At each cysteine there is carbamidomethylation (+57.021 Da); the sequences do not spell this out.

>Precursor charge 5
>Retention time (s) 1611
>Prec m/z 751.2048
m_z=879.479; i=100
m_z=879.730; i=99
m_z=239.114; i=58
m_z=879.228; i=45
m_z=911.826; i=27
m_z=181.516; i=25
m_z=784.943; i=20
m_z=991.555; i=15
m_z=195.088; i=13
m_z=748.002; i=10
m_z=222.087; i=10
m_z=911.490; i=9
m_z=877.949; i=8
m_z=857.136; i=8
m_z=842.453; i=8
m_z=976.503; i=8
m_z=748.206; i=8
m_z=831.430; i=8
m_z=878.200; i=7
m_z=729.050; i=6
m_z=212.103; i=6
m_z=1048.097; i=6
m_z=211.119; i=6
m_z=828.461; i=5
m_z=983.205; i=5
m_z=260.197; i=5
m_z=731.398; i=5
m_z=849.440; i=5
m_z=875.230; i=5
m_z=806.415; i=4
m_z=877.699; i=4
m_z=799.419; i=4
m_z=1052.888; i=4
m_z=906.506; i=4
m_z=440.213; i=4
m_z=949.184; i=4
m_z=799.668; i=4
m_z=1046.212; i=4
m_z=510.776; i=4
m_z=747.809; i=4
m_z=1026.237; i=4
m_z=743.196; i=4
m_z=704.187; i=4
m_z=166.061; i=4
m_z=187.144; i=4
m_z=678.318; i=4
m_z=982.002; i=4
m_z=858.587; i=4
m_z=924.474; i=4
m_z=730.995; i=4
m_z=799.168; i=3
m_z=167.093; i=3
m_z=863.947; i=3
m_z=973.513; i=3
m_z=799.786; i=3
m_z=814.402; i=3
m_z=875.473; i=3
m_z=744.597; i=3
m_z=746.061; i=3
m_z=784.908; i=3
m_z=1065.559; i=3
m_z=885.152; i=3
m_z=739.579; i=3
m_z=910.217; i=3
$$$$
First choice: THPNIDKTLYSSSNVLGLKDPARPFPTGSELGVLK - 90%
Mods: none
Elemental formula: C168H271N45O52
Monoisotopic mass: 3750.9945 Da
Mass error: -1.8 ppm
Share of listed intensity explained: 29%
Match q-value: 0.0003
Taxon: Chlamydomonas reinhardtii
Neutral mass: 3750.988 Da
Order taken from the database: P3-D6, S11-V15, G17-L18, P21-V33, L34-K35
Labelled peaks: 260.197 [y2]; 784.943 [y15++]; 842.453 [y16++]; 906.506 [y17++]; 991.555 [y19++]; 1048.097 [y20++]; 857.136 [y25+++]; 911.490 [y26+++]; 949.184 [y27+++]; 730.995 [y34^5]; 239.114 [b2]; 678.318 [b6]; 806.415 [b7]; 510.776 [b9++]; 211.119 [a2]; 440.213 [int PNID]; 911.826 [y26+++ isotope]

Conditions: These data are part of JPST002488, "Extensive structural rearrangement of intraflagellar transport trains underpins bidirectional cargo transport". Species: Chlamydomonas reinhardtii. Conditions of this sample: strain: CC-4422 (dhc1b-3, mt+); genotype: dhc1b-3 temperature-sensitive dynein-2 heavy chain mutant; material: cilia; treatment: 34 °C for 10 hours, in situ DSSO cross-linking; medium: Tris-acetate-phosphate (TAP); extract: DSSO cross-linked peptides, size exclusion chromatography fraction; fraction: SEC B2. Protease for the digest: trypsin. The instrument was Orbitrap Eclipse.